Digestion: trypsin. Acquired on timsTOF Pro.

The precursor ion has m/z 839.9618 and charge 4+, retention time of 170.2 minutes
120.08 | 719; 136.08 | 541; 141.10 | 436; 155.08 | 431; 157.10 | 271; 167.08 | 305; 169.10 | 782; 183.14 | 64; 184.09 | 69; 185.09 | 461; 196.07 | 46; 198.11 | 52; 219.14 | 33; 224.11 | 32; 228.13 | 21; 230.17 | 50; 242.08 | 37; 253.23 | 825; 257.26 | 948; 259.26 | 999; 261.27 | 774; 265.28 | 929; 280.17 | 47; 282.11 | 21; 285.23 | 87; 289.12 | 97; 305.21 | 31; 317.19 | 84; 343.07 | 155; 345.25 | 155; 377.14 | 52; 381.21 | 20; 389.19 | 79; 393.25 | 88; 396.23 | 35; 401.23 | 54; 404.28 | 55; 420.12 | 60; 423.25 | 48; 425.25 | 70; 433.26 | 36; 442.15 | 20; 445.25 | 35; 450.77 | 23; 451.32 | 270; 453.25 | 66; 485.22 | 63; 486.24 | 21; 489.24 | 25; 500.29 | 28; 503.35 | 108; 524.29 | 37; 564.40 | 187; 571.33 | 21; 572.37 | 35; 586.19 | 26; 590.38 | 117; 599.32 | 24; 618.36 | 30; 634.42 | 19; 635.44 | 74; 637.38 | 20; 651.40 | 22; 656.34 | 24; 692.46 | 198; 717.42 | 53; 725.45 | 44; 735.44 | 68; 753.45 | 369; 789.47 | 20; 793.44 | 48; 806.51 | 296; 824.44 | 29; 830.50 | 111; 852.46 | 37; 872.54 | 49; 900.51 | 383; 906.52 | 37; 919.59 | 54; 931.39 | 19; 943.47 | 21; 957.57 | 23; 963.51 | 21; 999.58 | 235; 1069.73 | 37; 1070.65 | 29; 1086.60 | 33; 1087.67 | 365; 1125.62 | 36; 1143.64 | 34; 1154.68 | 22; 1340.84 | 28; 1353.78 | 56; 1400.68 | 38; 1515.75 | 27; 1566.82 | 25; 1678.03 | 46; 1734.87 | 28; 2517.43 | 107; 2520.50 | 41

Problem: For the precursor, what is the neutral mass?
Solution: Neutral mass = 4 × (m/z − 1.00728) = 3355.818 Da.

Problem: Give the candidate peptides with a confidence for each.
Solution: (+304.21)-VVSYFVSGC(+57.02)DPSIMGIGPVPAINGALK(+304.21) (confidence 99%)

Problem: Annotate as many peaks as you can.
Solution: Imm-F 120.08, Imm-Y 136.08, internal-GIG 228.13, cleaved tag 305.21, internal-SIMG 389.19, b1 404.28, internal-SGC(+57.02)D 420.12, y1 451.32, internal-PSIMG 486.24, b2 503.35, y2 564.40, b3-H2O 572.37, b3 590.38, internal-PSIMGI 599.32, y3 635.44, y4 692.46, a4 725.45, b4-H2O 735.44, b4 753.45, y5-NH3 789.47, y5 806.51, b5 900.51, y6 919.59, b6 999.58, y8-NH3 1070.65, b7 1086.60, y8 1087.67, b8-H2O 1125.62, b8 1143.64, b10-H2O 1400.68, b11 1515.75

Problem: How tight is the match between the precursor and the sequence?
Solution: The error is +0.3 ppm relative to the theoretical m/z of 839.9615.